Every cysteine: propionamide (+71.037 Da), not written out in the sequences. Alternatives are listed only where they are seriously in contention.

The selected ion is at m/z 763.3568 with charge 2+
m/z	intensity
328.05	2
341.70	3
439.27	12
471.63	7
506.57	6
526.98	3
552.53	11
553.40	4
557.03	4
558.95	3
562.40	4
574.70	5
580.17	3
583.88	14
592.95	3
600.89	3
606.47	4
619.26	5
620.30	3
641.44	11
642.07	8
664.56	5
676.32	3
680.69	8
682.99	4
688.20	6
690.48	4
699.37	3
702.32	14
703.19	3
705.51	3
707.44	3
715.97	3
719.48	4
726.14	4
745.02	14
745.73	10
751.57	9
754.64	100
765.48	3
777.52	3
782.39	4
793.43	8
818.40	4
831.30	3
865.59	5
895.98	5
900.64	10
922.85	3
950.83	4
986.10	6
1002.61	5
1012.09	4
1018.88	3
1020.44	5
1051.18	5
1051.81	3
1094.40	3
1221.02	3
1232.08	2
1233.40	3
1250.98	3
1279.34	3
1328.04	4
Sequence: EDDDEEIKLYTR
How sure: confident
Chemical formula: C64H100N16O27
Precursor mass error: +3.1 ppm
Cleavages seen: 5 of 11
Protein match: PTS glucose transporter subunit IIA (CPZ25_020425, A0A4P9CF28)
Residues: 453-464
Observed mass: 1524.699 Da
Ion assignments:
439.27	y3 +YTR
552.53	y4 +L
793.43	y6 +IK
583.88	y9++ +DEE
641.44	y10++ +D
754.64	precursor-H2O++
553.40	y4 iso1

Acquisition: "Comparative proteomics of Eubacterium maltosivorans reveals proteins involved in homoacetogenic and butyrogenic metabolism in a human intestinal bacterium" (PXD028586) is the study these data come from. Source species: Eubacterium maltosivorans. The sample: material: cells; time: late exponential phase. Cleaved with trypsin. Data were collected with CID fragmentation on LTQ Orbitrap. Fragment tolerance: 0.5 m/z.